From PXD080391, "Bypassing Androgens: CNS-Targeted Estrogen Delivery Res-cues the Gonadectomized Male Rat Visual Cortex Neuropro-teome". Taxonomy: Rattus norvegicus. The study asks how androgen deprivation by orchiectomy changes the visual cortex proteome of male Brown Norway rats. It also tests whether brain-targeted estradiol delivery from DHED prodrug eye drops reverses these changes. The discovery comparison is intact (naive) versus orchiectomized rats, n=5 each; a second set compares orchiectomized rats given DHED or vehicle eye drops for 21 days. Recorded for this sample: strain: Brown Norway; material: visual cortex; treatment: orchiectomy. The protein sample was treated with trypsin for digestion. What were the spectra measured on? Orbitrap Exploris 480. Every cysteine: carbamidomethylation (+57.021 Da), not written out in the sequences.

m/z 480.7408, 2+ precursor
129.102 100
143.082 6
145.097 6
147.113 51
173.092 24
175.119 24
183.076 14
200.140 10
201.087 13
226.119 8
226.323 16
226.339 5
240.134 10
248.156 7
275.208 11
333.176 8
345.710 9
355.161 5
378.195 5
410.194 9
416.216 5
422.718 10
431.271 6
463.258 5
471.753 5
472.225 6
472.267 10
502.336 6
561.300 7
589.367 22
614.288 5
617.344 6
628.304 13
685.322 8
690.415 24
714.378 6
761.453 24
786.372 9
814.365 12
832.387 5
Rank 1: no confident match
Observed mass: 959.467 Da